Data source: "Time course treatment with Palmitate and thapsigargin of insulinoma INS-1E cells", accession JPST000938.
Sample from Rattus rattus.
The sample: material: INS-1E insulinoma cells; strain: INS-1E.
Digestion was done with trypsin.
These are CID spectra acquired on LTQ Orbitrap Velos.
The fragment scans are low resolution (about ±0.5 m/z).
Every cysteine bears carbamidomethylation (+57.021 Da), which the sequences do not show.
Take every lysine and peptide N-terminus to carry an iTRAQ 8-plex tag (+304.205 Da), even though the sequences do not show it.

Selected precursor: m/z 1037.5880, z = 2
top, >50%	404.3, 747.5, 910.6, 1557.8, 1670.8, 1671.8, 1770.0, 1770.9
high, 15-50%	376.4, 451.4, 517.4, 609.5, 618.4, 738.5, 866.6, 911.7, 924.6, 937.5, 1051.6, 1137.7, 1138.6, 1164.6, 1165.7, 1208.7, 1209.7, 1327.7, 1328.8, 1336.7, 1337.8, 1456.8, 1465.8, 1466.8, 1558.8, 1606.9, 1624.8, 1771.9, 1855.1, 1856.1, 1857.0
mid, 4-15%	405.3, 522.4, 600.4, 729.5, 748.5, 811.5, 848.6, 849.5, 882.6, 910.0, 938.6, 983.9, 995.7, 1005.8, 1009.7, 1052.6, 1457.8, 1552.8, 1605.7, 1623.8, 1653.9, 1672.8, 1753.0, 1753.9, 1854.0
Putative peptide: VITEYLNAQESAK, probability 99%
Formula: C78[13C]14H152N22[15N]2O29; Bond coverage: 12 of 12; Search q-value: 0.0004; Protein: Staphylococcal nuclease domain-containing protein 1 (Snd1, Q66X93); Location: 873-885; Observed mass: 2073.161 Da
Matched peaks:
- y1, 451.4
- y2, 522.4
- y3, 609.5
- y4, 738.5
- y5, 866.6
- y6, 937.5
- y7, 1051.6
- y8, 1164.6
- y9, 1327.7
- y10, 1456.8
- y11, 1557.8
- y12, 1670.8
- b1, 404.3
- b2, 517.4
- b3, 618.4
- b4, 747.5
- b5, 910.6
- b7, 1137.7
- b8, 1208.7
- b9, 1336.7
- b10, 1465.8
- b11, 1552.8
- b12, 1623.8
- y5-H2O, 848.6
- y12-NH3, 1653.9
- b3-H2O, 600.4
- b4-H2O, 729.5
- b12-H2O, 1605.7
- b12-NH3, 1606.9
- a1, 376.4
- a5, 882.6
- b1 13C, 405.3
- b4 13C, 748.5
- b5 13C, 911.7
- y6 13C, 938.6
- y7 13C, 1052.6
- b7 13C, 1138.6
- y8 13C, 1165.7
- b8 13C, 1209.7
- y9 13C, 1328.8
- b9 13C, 1337.8
- y10 13C, 1457.8
- b10 13C, 1466.8
- y11 13C, 1558.8
- b12 13C, 1624.8
- y12 13C, 1671.8